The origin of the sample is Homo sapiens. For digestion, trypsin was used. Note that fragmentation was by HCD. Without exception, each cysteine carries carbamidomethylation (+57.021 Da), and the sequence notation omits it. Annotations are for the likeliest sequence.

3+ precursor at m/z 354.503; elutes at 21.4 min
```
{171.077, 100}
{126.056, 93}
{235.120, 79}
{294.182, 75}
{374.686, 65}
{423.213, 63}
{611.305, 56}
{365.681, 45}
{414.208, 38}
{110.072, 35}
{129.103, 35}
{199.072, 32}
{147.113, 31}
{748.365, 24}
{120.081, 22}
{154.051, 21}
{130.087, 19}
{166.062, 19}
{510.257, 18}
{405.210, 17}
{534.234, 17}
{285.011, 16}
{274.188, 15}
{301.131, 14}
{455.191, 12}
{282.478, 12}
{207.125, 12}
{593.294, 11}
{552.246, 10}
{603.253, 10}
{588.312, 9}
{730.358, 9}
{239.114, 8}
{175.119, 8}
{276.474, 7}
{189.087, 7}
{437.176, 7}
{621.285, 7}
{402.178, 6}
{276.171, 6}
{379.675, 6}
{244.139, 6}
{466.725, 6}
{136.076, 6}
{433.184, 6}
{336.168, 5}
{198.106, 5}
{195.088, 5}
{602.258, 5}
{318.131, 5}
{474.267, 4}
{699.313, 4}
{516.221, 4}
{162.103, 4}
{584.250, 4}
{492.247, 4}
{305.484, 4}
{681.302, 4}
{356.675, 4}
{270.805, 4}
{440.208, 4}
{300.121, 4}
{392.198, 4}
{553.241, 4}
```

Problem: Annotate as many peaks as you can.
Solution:
| m/z | ion |
|---|---|
| 110.072 | imm(H) |
| 120.081 | imm(F) |
| 129.103 | y1-H2O+ |
| 130.087 | y1-NH3+ |
| 147.113 | y1+ |
| 189.087 | a2+ |
| 199.072 | b2-H2O+ |
| 207.125 | int(PH-CO) |
| 235.120 | int(PH) |
| 239.114 | int(HT) |
| 276.171 | y2-H2O+ |
| 282.478 | y7+++ |
| 294.182 | y2+ |
| 300.121 | int(TSE-H2O) |
| 318.131 | int(TSE) |
| 336.168 | int(PHT) |
| 365.681 | y6-H2O++ |
| 374.686 | y6++ |
| 414.208 | y7-H2O++ |
| 423.213 | y7++ |
| 433.184 | b4-H2O+ |
| 455.191 | int(HTSE) |
| 466.725 | y8++ |
| 492.247 | y4-H2O+ |
| 510.257 | y4+ |
| 534.234 | b5-H2O+ |
| 552.246 | b5+ |
| 593.294 | y5-H2O+ |
| 611.305 | y5+ |
| 699.313 | int(PHTSEF) |
| 730.358 | y6-H2O+ |
| 748.365 | y6+ |

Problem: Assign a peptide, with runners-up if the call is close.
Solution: ESPHTSEFK
Estimated confidence: 0.99